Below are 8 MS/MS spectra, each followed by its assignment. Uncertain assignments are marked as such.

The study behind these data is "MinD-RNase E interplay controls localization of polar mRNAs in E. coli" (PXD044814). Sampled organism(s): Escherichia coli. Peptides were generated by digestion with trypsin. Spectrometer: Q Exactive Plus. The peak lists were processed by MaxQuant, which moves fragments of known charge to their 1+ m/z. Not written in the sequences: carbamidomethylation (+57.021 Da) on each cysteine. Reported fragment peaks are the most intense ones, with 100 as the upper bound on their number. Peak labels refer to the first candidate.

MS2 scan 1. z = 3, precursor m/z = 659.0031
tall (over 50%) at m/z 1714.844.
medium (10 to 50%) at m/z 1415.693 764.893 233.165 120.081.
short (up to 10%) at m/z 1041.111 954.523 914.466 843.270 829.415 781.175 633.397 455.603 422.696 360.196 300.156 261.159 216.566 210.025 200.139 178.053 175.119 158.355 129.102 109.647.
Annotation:
y1 +R: 175.119
y11: 1415.693
y12++ +L: 764.893
y13++ +E: 829.415
y14 +G: 1714.844
y15++ +I: 914.466
b2 +FI: 261.159
a2: 233.165
internal IGE: 300.156
imm F: 120.081
Best candidate: FIGELPEECVEEVRLR
Probability correct: 90%
Lower-ranked matches: n/a
Source protein: DNA helicase II (uvrD, P03018)
Position in protein: 632-647
Precursor neutral mass: 1973.987 Da

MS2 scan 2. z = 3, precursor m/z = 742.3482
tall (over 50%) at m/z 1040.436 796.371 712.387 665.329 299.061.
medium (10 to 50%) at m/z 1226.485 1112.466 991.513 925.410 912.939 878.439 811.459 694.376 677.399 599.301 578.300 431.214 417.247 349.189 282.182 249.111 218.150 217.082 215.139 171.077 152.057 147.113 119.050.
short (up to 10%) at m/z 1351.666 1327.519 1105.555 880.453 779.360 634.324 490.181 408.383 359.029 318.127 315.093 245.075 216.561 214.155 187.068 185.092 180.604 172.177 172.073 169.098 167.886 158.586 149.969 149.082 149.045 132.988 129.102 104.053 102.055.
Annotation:
y1 +K: 147.113
y2 +A: 218.150
y3 +M: 349.189
y5 +TQ: 578.300
y6 +S: 665.329
y7 +M: 796.371
y8 +E: 925.410
y9 +D: 1040.436
b2 +LT: 215.139
b4 +DT: 431.214
b6 +PA: 599.301
b7 +I: 712.387
b8 +V: 811.459
y1-H2O: 129.102
b7-H2O: 694.376
internal PA: 169.098
internal TD: 217.082
internal DE: 245.075
internal PAI: 282.182
internal TDT: 318.127
imm E: 102.055
imm M: 104.053
Best candidate: LTDTPAIVSTDADEMSTQMAK
Probability correct: 99%
Lower-ranked matches: n/a
Source protein: Chaperone protein HtpG (htpG, P0A6Z5)
Position in protein: 532-552
Precursor neutral mass: 2224.023 Da

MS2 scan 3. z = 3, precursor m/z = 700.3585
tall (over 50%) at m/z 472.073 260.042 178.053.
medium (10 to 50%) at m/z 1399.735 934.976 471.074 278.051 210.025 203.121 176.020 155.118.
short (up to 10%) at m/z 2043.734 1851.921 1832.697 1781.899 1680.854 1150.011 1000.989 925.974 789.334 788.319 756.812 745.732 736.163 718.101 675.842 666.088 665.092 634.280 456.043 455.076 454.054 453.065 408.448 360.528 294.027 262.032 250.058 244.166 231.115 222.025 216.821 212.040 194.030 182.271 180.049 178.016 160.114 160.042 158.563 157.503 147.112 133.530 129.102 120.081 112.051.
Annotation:
y1 +K: 147.112
y2 +P: 244.166
y15: 1680.854
y16 +T: 1781.899
y17++ +S: 934.976
b2 +VM: 231.115
y1-H2O: 129.102
y17-NH3: 1851.921
y17-H2O++: 925.974
a2: 203.121
imm F: 120.081
Best candidate: VMSTGQTYNADRLGIFTPK
Probability correct: 90%
Lower-ranked matches: n/a
Source protein: Elongation factor 4 (lepA, P60787)
Position in protein: 225-243
Precursor neutral mass: 2098.054 Da

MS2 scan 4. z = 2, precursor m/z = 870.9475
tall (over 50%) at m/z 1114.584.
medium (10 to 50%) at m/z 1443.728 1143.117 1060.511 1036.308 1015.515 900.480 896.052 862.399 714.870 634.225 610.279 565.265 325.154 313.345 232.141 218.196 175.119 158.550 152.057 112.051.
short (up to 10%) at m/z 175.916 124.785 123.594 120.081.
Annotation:
y1 +R: 175.119
y2 +G: 232.141
y9: 900.480
y10 +D: 1015.515
y11 +V: 1114.584
b6-NH3: 610.279
Best candidate: ADVNQVVDGDALQLAGR
Probability correct: 90%
Lower-ranked matches: n/a
Source protein: tRNA pseudouridine synthase D (truD, Q8X7Y6)
Position in protein: 214-230
Precursor neutral mass: 1739.880 Da

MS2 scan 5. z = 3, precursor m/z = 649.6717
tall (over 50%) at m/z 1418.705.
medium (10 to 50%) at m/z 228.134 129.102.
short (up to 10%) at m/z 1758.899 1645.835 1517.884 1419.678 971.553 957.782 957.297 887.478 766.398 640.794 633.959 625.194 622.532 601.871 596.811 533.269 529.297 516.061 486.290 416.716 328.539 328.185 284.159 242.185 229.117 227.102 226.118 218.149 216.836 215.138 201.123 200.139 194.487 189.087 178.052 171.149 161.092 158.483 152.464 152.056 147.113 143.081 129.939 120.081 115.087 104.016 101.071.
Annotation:
y1 +K: 147.113
y2 +A: 218.149
y8: 887.478
y11++ +TGF: 596.811
y13 +PE: 1418.705
y14++ +L: 766.398
y15 +N: 1645.835
y16 +L: 1758.899
b2 +ST: 189.087
b5 +LNL: 529.297
y1-H2O: 129.102
y2-H2O: 200.139
y2-NH3: 201.123
b3-H2O: 284.159
a2: 161.092
internal TL: 215.138
internal PE: 227.102
internal LN: 228.134
internal DL: 229.117
imm F: 120.081
Best candidate: STLNLPETGFPMRGDLAK
Probability correct: 90%
Lower-ranked matches: n/a
Source protein: Isoleucine--tRNA ligase (ileS, Q8XA49)
Position in protein: 6-23
Precursor neutral mass: 1945.993 Da

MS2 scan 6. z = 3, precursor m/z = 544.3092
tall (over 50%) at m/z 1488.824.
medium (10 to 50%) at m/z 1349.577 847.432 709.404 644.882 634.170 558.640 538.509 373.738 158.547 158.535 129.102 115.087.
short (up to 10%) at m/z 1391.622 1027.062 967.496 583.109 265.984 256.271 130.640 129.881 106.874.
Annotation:
y12++: 644.882
y13++ +E: 709.404
y14 +A: 1488.824
y1-H2O: 129.102
a2: 115.087
Best candidate: AAAESSIQVKNKGSIK
Probability correct: 60%
Lower-ranked matches: n/a
Precursor neutral mass: 1629.906 Da

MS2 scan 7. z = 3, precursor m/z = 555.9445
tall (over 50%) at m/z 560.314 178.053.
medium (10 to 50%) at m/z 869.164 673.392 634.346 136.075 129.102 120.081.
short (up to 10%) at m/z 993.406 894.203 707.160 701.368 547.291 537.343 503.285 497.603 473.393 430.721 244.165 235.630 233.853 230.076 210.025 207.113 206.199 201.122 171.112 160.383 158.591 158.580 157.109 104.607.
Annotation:
y5: 503.285
y6 +G: 560.314
y7 +L: 673.392
b2 +ND: 230.076
y1-H2O: 157.109
imm Y: 136.075
Best candidate: NDDQKSAYALGASLGR
Probability correct: 90%
Lower-ranked matches: n/a
Source protein: FKBP-type peptidyl-prolyl cis-trans isomerase FkpA (fkpA, P65765)
Position in protein: 43-58
Precursor neutral mass: 1664.812 Da

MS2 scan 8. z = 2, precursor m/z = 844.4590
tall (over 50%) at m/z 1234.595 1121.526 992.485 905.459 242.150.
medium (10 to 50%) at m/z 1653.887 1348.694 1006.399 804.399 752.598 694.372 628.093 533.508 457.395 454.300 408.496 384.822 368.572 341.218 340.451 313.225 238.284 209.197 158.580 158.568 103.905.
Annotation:
y8: 804.399
y9 +T: 905.459
y10 +S: 992.485
y11 +E: 1121.526
y12 +L: 1234.595
b3 +GAL: 242.150
b4 +V: 341.218
b5 +I: 454.300
a4: 313.225
Best candidate: GALVILESTSPVGSTEK
Probability correct: 90%
Lower-ranked matches: n/a
Source protein: UDP-N-acetyl-D-mannosamine dehydrogenase (wecC, P67066)
Position in protein: 112-128
Precursor neutral mass: 1686.903 Da